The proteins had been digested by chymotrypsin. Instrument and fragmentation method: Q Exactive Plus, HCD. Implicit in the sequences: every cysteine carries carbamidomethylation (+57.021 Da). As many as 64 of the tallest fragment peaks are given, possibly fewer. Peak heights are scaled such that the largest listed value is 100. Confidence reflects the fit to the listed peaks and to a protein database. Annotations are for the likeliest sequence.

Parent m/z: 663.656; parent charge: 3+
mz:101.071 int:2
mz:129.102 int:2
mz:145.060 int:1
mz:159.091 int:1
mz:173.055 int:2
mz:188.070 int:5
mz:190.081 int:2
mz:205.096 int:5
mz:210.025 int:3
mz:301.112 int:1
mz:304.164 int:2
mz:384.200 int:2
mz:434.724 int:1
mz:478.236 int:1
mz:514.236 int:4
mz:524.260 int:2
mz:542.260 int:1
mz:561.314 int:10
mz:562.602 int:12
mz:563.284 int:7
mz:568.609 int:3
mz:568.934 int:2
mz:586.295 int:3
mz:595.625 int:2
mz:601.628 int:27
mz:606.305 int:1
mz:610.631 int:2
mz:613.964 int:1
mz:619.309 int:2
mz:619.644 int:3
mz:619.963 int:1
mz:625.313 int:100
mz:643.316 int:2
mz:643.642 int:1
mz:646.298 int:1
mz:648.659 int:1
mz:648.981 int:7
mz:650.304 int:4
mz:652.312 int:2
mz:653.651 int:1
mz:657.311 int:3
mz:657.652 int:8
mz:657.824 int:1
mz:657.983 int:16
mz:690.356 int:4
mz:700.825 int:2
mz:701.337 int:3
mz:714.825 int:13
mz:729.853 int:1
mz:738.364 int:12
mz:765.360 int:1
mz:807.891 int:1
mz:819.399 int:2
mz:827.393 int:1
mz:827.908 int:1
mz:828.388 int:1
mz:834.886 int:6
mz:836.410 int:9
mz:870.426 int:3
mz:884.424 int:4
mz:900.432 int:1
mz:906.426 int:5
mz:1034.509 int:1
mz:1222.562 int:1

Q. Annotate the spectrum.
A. y1 205.10; y2 304.16; y4 561.31; y5 690.36; y6 819.40; y7 906.43; y8 1034.51; y10 1222.56; y12(2+) 738.36; y15(3+) 606.31; y16(3+) 625.31; b2 173.06; b3 301.11; b5 514.24; b7(2+) 384.20; b8(2+) 434.72; b9(2+) 478.24; b10(2+) 542.26; b12(2+) 650.30; b13(2+) 714.83; b14(2+) 765.36; y12-NH3(2+) 729.85; y13-NH3(2+) 807.89; y14-NH3(2+) 836.41; y15-NH3(2+) 900.43; b15-NH3(2+) 834.89; b16-NH3(2+) 884.42; a2 145.06; precursor-H2O(3+) 657.65; precursor-NH3(3+) 657.98; Imm-Q 101.07; Imm-W 159.09

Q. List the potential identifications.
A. DGQGRPRTSQSEETRVW - 0.99